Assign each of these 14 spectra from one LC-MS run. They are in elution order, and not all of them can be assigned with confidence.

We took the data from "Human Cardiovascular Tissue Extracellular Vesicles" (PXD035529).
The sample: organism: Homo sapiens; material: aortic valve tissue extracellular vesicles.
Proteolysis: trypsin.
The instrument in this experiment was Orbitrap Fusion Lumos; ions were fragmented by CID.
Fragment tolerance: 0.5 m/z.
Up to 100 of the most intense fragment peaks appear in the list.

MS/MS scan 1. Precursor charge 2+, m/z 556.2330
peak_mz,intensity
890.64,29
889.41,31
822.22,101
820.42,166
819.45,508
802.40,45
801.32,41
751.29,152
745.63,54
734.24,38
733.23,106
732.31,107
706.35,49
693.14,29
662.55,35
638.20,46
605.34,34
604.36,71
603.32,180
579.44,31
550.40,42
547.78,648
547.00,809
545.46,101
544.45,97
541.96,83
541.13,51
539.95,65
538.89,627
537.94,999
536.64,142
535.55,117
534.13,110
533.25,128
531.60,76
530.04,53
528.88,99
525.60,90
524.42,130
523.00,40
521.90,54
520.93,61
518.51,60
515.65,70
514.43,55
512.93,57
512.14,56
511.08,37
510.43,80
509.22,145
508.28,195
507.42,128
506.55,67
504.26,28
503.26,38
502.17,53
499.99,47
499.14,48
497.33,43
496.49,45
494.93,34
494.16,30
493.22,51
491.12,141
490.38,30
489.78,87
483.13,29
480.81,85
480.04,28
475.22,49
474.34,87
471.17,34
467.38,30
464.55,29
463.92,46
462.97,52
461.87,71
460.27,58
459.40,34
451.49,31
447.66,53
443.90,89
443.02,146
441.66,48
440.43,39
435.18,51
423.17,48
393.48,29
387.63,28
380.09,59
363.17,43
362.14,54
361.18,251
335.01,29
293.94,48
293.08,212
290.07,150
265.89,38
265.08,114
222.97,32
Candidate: M[Dioxidation]ESEELADR
Est. probability: 0.85
Molecular formula: C42H70N12O21S; Calculated mass: 1110.4499 Da; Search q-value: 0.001; Source protein: Ectonucleoside triphosphate diphosphohydrolase 1 (ENTPD1, P49961)
Identified fragments: a2 = 265.08, y2 = 290.07, b2 = 293.08, y3 = 361.18, b3 = 380.09, y4 = 474.34, b4-H2O = 491.12, prec-H2O++ = 547.00, y5 = 603.32, y5 isotope = 604.36, b5 = 638.20, y6 = 732.31, b6 = 751.29, y7-NH3 = 802.40, y7 = 819.45, y7 isotope = 820.42, b7 = 822.22

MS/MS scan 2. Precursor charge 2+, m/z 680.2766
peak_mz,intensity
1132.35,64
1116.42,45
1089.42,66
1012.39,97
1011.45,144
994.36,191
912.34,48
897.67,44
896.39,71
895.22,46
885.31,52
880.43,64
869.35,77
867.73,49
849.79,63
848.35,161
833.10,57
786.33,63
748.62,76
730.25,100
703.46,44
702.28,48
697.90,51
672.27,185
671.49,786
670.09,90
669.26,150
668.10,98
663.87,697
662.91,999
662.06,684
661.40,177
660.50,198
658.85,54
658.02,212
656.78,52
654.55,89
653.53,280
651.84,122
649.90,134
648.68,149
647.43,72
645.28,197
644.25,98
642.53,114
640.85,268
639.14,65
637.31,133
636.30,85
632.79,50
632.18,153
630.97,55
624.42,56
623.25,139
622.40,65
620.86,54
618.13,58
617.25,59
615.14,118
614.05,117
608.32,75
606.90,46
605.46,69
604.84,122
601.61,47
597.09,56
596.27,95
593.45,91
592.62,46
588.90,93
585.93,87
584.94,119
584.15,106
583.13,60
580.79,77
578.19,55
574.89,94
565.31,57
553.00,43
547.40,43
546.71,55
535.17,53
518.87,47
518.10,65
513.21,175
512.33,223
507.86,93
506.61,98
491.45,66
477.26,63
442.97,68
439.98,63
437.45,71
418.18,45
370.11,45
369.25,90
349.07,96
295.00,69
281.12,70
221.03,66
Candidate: TQFNNNEYSQD
Est. probability: 0.50
Identified fragments: y3 = 349.07, y4 = 512.33, b5 = 605.46, y5-H2O = 623.25, y5-H2O isotope = 624.42, prec-H2O++ = 671.49, b6-NH3 = 702.28, b7 = 848.35, y7 = 869.35, b8-NH3 = 994.36, b8 = 1011.45, b8 isotope = 1012.39

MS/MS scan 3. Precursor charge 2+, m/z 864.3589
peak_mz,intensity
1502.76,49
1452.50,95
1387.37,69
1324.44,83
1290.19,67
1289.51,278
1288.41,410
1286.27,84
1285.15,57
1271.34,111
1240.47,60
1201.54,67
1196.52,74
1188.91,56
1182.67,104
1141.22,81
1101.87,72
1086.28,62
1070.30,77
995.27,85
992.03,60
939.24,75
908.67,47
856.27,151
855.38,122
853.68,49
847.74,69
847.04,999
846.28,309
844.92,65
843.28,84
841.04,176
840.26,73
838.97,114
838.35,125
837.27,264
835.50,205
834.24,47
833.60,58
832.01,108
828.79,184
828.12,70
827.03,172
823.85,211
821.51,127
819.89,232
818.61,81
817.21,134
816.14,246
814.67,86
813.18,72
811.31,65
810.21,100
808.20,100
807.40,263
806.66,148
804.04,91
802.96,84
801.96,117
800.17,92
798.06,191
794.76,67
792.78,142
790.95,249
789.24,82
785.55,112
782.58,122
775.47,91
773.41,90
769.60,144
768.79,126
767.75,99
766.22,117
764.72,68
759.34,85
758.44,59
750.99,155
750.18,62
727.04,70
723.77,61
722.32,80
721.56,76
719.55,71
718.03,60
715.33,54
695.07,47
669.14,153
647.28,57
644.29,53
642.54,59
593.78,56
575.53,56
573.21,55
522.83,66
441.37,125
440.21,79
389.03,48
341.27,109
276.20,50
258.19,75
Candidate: NILVSDM[Oxidation]EM[Dioxidation]NEQQE
Est. probability: 0.40
Identified fragments: y2-H2O = 258.19, y2 = 276.20, b3 = 341.27, b4 = 440.21, b6 = 642.54, y5 = 647.28, b7 = 789.24, y6 = 810.21, y6 isotope = 811.31, prec-H2O++ = 855.38, y7 = 939.24, y8 = 1086.28, y9 = 1201.54, y10-NH3 = 1271.34, y10 = 1288.41, y10 isotope = 1289.51, b11 = 1324.44, y11 = 1387.37, b12 = 1452.50

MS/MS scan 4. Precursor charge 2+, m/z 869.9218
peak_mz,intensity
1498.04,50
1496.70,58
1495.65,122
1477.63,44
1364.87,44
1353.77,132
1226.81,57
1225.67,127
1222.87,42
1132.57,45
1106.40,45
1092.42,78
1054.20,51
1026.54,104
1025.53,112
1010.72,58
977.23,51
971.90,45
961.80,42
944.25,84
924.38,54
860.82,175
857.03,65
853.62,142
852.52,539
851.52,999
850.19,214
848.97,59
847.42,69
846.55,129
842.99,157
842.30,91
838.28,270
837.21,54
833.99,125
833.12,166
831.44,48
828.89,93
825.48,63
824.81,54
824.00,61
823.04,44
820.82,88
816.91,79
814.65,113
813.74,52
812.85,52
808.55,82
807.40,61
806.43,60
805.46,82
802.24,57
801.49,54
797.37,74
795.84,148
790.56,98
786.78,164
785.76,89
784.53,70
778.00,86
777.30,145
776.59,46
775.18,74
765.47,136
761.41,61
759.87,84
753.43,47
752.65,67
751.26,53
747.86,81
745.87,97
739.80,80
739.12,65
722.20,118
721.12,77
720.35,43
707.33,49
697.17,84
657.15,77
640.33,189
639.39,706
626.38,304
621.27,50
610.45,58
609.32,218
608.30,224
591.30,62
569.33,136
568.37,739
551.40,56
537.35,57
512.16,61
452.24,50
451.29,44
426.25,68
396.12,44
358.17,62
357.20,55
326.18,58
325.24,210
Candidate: ANTVQEATFQM[Dioxidation]ELPK
Est. probability: 0.40
Identified fragments: y3 = 357.20, a4 = 358.17, b6-NH3 = 626.38, y6 = 777.30, b8-H2O = 797.37, prec-H2O++ = 860.82, y7 = 924.38, y8 = 1025.53, y10 = 1225.67, y10 isotope = 1226.81, y11 = 1353.77, b13-H2O = 1477.63, b13 = 1495.65, b13 isotope = 1496.70

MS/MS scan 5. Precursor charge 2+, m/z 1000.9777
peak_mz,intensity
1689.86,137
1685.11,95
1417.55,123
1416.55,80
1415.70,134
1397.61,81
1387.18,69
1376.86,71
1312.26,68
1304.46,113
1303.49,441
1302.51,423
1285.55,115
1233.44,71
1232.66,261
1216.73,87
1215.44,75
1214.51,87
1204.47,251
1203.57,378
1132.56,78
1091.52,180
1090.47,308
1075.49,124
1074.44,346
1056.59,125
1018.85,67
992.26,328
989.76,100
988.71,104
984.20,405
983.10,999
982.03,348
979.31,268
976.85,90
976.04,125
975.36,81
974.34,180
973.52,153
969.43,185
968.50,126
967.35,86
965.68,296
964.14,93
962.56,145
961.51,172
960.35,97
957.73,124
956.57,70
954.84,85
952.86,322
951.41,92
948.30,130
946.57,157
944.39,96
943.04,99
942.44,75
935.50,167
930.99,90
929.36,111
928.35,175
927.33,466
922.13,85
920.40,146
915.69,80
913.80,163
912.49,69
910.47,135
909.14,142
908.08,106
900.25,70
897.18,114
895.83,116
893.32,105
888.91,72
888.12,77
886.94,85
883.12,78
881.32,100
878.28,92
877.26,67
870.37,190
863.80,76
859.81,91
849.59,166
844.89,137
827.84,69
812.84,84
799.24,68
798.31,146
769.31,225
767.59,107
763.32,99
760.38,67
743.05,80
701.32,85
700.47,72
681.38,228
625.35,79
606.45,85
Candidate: AIQDGTIVLM[Dioxidation]GTYDDGATK
Est. probability: 0.90
Molecular formula: C84H137N21O33S; Calculated mass: 1999.9408 Da; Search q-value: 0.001; Source protein: Protein FAM3C (FAM3C, Q92520)
Identified fragments: y6 = 606.45, b7-H2O = 681.38, y7 = 769.31, b8 = 798.31, b8 isotope = 799.24, y16++ = 844.89, y8 = 870.37, y17++ = 909.14, y9 = 927.33, y9 isotope = 928.35, y18-H2O++ = 956.57, y18++ = 965.68, prec-H2O++ = 992.26, b10-H2O = 1056.59, b10 = 1074.44, b10 isotope = 1075.49, y10 = 1090.47, y10 isotope = 1091.52, y11 = 1203.57, y11 isotope = 1204.47, b12-H2O = 1214.51, b12 = 1232.66, y12-NH3 = 1285.55, y12 = 1302.51, y13-H2O = 1397.61, y13 = 1415.70, y13 isotope = 1416.55

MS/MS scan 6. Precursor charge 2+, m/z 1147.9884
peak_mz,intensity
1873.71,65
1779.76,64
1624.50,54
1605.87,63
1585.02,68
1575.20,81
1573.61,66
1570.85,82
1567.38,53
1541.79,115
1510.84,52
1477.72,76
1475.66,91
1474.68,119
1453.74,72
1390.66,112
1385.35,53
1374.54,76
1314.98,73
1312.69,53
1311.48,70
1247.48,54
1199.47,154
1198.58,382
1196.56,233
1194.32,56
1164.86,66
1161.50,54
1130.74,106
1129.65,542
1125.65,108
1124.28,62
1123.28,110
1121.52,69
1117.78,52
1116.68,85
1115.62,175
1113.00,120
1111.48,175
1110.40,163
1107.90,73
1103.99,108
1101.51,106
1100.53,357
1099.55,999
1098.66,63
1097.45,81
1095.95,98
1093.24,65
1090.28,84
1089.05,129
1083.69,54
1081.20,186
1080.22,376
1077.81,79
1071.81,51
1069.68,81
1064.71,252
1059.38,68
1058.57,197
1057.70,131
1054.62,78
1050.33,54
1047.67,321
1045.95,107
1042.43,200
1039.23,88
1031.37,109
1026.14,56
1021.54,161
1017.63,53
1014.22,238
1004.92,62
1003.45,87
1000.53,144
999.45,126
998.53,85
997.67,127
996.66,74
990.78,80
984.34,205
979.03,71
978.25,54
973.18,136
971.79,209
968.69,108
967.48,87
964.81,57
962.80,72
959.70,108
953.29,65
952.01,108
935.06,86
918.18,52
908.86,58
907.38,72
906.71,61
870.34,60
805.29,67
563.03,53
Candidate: NNSDQM[Dioxidation]VYIVTEDTDDFTR
Est. probability: 0.40
Identified fragments: b8-NH3 = 967.48, b8 = 984.34, y16++ = 990.78, b9 = 1097.45, y9 = 1099.55, y9 isotope = 1100.53, b10 = 1196.56, y10 = 1198.58, y10 isotope = 1199.47, y12 = 1474.68, y12 isotope = 1475.66, b13 = 1541.79

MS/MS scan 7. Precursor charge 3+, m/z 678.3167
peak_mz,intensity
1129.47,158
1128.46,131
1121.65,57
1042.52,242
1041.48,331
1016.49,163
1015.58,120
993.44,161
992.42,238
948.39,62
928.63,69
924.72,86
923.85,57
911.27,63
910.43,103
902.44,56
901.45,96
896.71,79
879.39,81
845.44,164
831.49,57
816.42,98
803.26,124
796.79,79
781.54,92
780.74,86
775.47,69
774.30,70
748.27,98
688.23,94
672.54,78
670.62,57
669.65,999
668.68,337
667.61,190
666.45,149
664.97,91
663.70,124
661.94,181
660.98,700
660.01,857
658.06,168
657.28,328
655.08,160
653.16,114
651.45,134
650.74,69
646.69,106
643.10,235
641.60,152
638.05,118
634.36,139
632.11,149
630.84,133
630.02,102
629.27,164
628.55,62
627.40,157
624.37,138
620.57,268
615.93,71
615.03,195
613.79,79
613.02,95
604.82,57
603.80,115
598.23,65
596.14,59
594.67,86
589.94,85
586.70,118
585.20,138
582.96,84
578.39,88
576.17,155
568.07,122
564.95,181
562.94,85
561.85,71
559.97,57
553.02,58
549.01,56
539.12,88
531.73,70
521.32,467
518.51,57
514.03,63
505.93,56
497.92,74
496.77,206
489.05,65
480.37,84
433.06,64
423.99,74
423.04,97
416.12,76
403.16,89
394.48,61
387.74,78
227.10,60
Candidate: HNIM[Dioxidation]DFAMPYFIQVM[Oxidation]K
Est. probability: 0.30
Identified fragments: b8++ = 496.77, y4 or y8++ = 521.32, y9++ = 586.70, y5 = 634.36, b5 = 643.10, y6 = 781.54, y15++ = 948.39, b8 = 992.42, b8 isotope = 993.44, y8 = 1041.48, y8 isotope = 1042.52

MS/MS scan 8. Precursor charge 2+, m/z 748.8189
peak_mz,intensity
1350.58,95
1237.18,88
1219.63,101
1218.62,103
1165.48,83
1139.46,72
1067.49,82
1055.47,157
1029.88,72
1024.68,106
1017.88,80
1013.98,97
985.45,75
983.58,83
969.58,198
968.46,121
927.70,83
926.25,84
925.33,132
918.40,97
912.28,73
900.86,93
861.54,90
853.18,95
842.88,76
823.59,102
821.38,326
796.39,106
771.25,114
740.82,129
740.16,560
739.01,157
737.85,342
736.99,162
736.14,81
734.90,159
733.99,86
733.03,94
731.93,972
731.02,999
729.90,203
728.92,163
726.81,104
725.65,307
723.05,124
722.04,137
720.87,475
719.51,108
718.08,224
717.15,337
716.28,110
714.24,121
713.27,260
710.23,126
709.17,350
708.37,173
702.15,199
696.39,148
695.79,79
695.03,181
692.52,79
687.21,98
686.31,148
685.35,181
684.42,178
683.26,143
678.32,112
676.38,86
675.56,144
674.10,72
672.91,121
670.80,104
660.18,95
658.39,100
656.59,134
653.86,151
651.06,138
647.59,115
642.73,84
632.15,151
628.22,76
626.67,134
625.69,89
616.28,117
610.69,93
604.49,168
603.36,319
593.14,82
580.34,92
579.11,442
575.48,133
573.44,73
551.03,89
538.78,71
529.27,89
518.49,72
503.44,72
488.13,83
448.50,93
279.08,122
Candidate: DM[Dioxidation]YSFLEDM[Oxidation]GLK
Est. probability: 0.40
Identified fragments: b2 = 279.08, b4 = 529.27, y5 = 579.11, y6 = 708.37, prec-H2O++ = 740.16, b6-H2O = 771.25, y7 = 821.38, b7 = 918.40, y8 = 968.46, y9 = 1055.47, y10 = 1218.62, b11 = 1350.58

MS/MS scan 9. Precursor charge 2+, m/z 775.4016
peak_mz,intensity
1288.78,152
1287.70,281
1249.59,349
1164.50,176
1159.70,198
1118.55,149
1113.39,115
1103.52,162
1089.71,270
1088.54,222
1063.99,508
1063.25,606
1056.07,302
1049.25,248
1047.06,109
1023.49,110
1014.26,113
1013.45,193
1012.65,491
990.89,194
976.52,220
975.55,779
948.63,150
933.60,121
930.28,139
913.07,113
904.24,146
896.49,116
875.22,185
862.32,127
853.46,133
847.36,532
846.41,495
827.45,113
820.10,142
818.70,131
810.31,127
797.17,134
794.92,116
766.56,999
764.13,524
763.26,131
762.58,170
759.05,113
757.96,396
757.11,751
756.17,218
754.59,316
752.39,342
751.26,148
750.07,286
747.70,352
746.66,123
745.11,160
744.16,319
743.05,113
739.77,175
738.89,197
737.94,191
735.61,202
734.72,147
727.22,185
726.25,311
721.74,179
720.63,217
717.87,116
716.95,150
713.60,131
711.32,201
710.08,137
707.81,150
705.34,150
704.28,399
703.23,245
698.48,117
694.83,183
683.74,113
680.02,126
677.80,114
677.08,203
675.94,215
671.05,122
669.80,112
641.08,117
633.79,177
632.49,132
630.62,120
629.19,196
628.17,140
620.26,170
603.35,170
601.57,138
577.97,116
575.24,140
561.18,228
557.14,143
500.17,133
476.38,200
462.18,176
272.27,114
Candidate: VM[Dioxidation]AGALEGDIFIGPK
Est. probability: 0.90
Molecular formula: C69H112N16O22S; Calculated mass: 1548.7858 Da
Identified fragments: b5 = 462.18, b6-H2O = 557.14, y5 = 561.18, b6 = 575.24, b7 = 704.28, b7 isotope = 705.34, y14++ = 726.25, prec-H2O++ = 766.56, y8 = 846.41, y9 = 975.55, y9 isotope = 976.52, y10 = 1088.54, y11 = 1159.70, b12 = 1249.59, y13 = 1287.70, y13 isotope = 1288.78

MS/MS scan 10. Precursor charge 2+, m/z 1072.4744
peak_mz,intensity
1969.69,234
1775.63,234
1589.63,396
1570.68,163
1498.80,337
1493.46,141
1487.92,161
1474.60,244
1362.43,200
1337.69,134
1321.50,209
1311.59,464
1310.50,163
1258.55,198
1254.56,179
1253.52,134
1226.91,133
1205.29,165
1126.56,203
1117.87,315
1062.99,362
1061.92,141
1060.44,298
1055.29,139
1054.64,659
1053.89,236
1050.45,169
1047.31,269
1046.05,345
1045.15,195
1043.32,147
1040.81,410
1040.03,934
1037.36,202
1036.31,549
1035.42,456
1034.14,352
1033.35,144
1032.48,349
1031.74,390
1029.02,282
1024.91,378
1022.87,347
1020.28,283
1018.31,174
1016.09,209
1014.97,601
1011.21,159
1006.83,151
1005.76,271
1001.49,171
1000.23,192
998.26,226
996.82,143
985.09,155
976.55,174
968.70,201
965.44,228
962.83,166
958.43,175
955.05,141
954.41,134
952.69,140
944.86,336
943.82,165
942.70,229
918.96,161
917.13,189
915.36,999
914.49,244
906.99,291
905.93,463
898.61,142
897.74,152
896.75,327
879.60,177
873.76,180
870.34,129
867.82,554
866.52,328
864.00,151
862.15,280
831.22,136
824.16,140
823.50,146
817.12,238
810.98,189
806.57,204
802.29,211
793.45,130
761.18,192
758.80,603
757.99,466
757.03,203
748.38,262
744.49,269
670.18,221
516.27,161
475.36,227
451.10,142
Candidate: APEAWDYGQGFVNEEM[Dioxidation]IR
Est. probability: 0.85
Molecular formula: C94H134N24O32S; Calculated mass: 2142.9317 Da; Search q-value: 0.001; Source protein: NADH-cytochrome b5 reductase 3 (CYB5R3, P00387)
Identified fragments: y3 = 451.10, b6 = 670.18, y6 = 823.50, b9-NH3 = 1001.49, b9 = 1018.31, prec-H2O++ = 1062.99, y9 = 1126.56, y10 = 1254.56, y11 = 1311.59, b12 = 1321.50, y12 = 1474.60, y13 = 1589.63, y14 = 1775.63, b17 = 1969.69

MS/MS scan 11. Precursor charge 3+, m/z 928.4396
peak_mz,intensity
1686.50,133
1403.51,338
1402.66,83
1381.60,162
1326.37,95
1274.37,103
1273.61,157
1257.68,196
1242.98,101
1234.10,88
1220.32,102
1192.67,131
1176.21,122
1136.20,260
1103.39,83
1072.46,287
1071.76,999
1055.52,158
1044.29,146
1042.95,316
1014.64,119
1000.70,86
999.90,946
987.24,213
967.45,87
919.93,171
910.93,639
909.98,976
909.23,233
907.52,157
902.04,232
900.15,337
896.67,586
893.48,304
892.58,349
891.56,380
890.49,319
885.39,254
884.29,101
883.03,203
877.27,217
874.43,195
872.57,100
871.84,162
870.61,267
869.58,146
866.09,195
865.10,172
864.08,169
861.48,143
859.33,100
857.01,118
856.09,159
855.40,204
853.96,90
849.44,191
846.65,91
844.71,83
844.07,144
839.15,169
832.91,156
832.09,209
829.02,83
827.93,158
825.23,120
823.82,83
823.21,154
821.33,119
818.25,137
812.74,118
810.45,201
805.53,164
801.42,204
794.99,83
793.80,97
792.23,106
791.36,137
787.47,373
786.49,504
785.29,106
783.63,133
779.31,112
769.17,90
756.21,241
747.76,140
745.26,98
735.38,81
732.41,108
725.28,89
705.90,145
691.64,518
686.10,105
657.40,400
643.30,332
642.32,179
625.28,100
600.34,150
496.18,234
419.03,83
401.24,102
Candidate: GDINIEGPSM[Dioxidation]NIEGPDLNVEGPEGGLK
Est. probability: 0.85
Molecular formula: C116H187N31O46S; Calculated mass: 2782.2967 Da; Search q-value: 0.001; Source protein: Neuroblast differentiation-associated protein AHNAK (AHNAK, Q09666)
Identified fragments: y6 = 600.34, b6 = 642.32, y7 = 657.40, y14++ = 691.64, y15++ = 756.21, y8 = 786.49, y16++ = 812.74, y17++ = 869.58, y9 = 885.39, b19++ = 999.90, y20++ = 1042.95, y21++ = 1071.76, y22++ = 1136.20, y23++ = 1192.67, b24++ = 1234.10, b12 = 1273.61, y14 = 1381.60, b13 = 1402.66

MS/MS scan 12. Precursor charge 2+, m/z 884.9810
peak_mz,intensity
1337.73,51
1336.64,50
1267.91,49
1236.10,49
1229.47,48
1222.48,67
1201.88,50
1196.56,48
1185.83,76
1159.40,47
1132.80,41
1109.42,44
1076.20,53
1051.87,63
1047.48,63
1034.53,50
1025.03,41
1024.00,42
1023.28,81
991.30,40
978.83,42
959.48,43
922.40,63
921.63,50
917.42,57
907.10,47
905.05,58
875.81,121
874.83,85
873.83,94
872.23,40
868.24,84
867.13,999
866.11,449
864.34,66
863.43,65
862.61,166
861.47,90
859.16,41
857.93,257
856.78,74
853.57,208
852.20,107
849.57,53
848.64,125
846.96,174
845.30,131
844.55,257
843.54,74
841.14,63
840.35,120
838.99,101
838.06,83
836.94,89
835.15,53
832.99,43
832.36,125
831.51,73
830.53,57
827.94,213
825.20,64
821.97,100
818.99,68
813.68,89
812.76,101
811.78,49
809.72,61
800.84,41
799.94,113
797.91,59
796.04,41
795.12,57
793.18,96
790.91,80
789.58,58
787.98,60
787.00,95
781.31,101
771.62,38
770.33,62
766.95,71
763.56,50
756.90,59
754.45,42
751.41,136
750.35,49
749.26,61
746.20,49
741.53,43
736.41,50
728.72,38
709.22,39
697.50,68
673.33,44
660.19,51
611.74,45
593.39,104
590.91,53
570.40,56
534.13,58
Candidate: AVVYSNTIQSIM[Dioxidation]AIVK
Est. probability: 0.35
Identified fragments: y5 = 593.39, y14++ = 799.94, b8-H2O = 830.53, b8-NH3 = 831.51, b8 = 848.64, y8 = 921.63, b9-NH3 = 959.48

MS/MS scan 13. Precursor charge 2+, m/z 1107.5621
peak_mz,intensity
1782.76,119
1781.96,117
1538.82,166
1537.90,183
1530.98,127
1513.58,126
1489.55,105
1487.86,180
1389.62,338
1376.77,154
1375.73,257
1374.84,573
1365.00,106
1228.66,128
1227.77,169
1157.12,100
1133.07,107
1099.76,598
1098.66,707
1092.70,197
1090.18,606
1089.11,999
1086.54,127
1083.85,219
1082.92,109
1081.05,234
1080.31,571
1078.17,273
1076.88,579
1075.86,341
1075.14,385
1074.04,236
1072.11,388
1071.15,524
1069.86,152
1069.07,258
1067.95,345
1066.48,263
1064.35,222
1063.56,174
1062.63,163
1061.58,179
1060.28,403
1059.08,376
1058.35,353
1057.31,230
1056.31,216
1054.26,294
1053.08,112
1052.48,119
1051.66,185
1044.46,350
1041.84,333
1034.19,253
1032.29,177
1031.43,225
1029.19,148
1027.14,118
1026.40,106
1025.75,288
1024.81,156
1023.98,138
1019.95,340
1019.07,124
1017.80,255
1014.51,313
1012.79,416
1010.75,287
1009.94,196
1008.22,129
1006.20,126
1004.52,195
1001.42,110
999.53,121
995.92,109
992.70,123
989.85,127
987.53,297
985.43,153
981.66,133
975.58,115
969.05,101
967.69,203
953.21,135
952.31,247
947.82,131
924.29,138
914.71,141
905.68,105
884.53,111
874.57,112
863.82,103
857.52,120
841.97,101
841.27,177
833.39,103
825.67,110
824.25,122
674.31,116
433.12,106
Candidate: VSQM[Dioxidation]AQYFEPLTLAAVGAASK
Est. probability: 0.85
Molecular formula: C98H156N24O32S; Calculated mass: 2213.1038 Da; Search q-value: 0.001; Source protein: Talin-1 (TLN1, Q9Y490)
Identified fragments: y5 = 433.12, y8 = 674.31, b8 = 987.53, y19++ = 1014.51, y20++ = 1058.35, y13 = 1227.77, y13 isotope = 1228.66, y14 = 1374.84, y14 isotope = 1375.73, y15 = 1537.90, y15 isotope = 1538.82, b16 = 1781.96, b16 isotope = 1782.76

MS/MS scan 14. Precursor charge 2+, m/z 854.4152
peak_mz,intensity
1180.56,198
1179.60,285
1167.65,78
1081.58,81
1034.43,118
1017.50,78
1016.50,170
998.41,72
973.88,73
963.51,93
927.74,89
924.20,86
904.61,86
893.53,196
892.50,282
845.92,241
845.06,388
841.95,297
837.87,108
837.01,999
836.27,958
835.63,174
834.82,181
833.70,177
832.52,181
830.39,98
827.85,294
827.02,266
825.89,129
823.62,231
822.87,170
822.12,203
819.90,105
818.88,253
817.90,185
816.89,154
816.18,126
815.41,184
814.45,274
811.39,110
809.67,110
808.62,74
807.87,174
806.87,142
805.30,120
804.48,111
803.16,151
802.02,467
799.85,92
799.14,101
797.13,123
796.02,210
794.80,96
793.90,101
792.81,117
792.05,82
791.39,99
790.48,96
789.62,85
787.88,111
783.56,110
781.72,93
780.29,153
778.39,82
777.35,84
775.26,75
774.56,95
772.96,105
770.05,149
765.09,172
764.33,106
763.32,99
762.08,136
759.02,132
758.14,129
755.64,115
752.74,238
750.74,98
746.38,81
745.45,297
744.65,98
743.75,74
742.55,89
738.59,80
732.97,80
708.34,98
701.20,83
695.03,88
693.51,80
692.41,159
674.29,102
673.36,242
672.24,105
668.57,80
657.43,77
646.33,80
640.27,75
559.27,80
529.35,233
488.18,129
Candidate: DFPGAAGEISAYGPGLVS
Est. probability: 0.75
Identified fragments: b5 = 488.18, y6 = 529.35, b6 = 559.27, y7 = 692.41, y7 isotope = 693.51, b8 = 745.45, b8 isotope = 746.38, prec-H2O++ = 845.06, y10 = 963.51, b11-H2O = 998.41, b11 = 1016.50, b11 isotope = 1017.50, b12 = 1179.60, b12 isotope = 1180.56